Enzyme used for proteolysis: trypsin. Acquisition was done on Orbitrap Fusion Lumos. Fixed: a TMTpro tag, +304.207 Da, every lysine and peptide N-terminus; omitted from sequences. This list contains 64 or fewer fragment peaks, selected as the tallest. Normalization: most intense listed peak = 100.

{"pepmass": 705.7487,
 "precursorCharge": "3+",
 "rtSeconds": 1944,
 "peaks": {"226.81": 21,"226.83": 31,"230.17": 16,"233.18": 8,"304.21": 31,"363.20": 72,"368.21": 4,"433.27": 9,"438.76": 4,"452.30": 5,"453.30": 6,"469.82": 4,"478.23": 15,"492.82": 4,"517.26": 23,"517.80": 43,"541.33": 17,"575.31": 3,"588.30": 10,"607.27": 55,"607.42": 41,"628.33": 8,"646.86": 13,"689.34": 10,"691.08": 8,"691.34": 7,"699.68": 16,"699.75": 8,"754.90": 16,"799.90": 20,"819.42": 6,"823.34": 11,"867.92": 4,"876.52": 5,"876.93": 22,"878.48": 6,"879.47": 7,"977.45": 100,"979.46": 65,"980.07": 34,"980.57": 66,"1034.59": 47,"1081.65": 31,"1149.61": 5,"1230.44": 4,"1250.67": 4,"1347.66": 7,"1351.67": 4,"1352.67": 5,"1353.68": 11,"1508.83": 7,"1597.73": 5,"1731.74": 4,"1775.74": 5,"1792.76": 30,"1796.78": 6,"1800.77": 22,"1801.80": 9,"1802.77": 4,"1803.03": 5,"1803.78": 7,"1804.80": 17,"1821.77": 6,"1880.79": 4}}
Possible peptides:
  QKTN(+0.98)GTPGDKR	confident
Mods: deamidation on N4; Elemental formula: C72[13C]21H158N20[15N]6O28; Calculated monoisotopic mass: 2114.2266 Da; Matched intensity: 23%; Bonds covered: 6 of 10; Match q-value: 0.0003; Precursor neutral mass: 2114.224 Da; Order not shown by the fragments: G5-T6, P7-D9, K10-R11
Marked peaks: 304.21 (y2^2); 433.27 (b1); 438.76 (y5^2); 517.80 (y7^2); 541.33 (b4^2); 575.31 (y8^2); 607.42 (y2); 699.75 (prec-H2O^3); 876.52 (y5); 1034.59 (y7); 1081.65 (b4); 1149.61 (y8); 1250.67 (y9); 1508.83 (b9)